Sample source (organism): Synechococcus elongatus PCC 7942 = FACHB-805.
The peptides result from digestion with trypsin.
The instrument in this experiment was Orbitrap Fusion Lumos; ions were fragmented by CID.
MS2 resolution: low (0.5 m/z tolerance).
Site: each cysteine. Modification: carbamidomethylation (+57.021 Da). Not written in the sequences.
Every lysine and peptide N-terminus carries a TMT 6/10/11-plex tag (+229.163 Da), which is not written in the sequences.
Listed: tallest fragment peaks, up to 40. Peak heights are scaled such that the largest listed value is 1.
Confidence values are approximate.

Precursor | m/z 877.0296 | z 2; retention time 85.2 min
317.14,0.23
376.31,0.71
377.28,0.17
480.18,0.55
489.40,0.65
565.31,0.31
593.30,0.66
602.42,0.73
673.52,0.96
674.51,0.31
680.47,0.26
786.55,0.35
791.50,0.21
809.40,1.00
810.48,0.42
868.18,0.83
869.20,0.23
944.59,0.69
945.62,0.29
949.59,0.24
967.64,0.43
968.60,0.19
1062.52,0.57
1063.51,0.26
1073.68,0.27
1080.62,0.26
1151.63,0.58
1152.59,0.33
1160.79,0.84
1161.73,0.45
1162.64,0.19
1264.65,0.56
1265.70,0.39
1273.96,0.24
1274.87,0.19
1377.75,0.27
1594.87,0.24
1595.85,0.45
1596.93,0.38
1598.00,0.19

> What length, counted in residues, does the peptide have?
The peptide has 12 residues.

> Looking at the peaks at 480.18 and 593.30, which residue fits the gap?
The two peaks differ by 113.12; this matches leucine or isoleucine (L/I), residue mass 113.08.

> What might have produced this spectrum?
SYISEASIALLK
Probability correct: 0.99
Alternative assignments: nothing close

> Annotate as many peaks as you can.
809.40 -> b5, 673.52 -> y4, 1160.79 -> y9, 868.18 -> precursor-H2O^2+, 602.42 -> y3, 376.31 -> y1, 944.59 -> y7, 593.30 -> b3, 489.40 -> y2, 1151.63 -> b9, 1062.52 -> b8-H2O, 1264.65 -> b10, 480.18 -> b2, 1161.73 -> y9 13C, 810.48 -> b5 13C, 1265.70 -> b10 13C, 786.55 -> y5, 1152.59 -> b9 13C, 674.51 -> y4 13C, 565.31 -> a3, 945.62 -> y7 13C, 1377.75 -> b11, 1073.68 -> y8, 680.47 -> b4, 1080.62 -> b8, 1063.51 -> b8-H2O 13C, 1273.96 -> y10, 949.59 -> b7-H2O, 317.14 -> b1, 791.50 -> b5-H2O, 1274.87 -> y10 13C, 377.28 -> y1 13C

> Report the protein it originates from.
Transcriptional regulator, GntR family (Synpcc7942_0090, Q31S47), residues 310 to 321.

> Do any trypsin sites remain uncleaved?
No missed cleavages.